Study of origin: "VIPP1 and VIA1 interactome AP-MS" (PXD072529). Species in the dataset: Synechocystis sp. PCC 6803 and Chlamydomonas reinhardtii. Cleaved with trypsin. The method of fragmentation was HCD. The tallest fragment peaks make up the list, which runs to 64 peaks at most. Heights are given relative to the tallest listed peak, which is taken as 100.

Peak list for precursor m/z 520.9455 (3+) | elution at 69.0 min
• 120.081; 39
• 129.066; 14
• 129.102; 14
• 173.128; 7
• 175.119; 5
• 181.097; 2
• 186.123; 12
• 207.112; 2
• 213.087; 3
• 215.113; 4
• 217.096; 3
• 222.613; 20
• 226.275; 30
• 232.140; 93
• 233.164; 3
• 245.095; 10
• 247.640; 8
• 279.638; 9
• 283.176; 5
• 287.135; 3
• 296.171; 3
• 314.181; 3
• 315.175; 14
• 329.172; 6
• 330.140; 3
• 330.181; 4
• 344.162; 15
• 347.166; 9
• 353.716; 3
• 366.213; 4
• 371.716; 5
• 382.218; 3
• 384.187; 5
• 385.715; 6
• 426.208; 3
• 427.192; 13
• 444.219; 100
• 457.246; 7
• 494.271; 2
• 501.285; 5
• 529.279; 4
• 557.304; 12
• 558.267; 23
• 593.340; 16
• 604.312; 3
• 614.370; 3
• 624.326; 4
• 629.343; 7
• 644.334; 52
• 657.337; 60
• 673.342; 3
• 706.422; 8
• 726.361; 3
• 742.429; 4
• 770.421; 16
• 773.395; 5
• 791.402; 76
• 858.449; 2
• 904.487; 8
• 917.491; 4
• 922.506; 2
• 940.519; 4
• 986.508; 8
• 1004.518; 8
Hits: no reliable match
Observed mass: 1559.815 Da